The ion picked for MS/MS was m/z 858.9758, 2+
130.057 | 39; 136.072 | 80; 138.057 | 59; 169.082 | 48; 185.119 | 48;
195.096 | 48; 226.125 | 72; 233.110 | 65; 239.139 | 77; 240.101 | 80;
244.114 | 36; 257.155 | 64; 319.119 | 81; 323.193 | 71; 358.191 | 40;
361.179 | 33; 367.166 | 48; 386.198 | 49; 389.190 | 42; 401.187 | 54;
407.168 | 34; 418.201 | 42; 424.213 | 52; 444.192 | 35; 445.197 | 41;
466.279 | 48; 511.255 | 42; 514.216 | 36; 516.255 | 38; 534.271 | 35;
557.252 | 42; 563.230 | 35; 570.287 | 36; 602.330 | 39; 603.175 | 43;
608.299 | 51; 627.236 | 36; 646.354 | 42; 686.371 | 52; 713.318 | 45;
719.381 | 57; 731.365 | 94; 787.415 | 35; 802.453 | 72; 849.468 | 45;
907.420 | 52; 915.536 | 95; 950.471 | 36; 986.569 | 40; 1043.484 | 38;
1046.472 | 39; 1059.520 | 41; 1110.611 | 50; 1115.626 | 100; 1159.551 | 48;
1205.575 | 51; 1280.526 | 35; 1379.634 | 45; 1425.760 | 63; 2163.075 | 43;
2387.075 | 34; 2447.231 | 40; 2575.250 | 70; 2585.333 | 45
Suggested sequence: IATGKMLSLAEQQLVD - 90%
Modifications: none
Elemental formula: C74H129N19O25S
Monoisotopic mass: 1715.9128 Da
Mass error: +14.1 ppm
Matched intensity: 17%
Protein's organism: Homo sapiens
Order taken from the database: I1-M6, L7-S8, V15-D16
Ion assignments: y2 at 233.11; y6 at 731.37; b6 at 602.33; b8 at 802.45; b9 at 915.54; b10 at 986.57; b11 at 1115.63; b13²⁺ at 686.37

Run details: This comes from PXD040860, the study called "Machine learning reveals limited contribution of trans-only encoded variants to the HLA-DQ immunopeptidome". The sample was prepared from Homo sapiens. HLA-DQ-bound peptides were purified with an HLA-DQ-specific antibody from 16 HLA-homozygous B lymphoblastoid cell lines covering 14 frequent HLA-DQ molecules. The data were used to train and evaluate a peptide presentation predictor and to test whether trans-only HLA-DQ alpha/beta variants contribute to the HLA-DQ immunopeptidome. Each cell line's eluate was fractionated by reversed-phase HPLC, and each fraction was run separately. Sample details: run type: fraction series; strain: IHW09023; material: HLA-homozygous B lymphoblastoid cells; medium: RPMI with 15% fetal bovine serum and sodium pyruvate; extract: HLA-DQ-bound peptides (SPVL3 antibody affinity eluate); fraction: RP-HPLC fraction 24. Which protease was used? None; the peptides were measured undigested. Tandem mass spectra were obtained on TripleTOF 5600.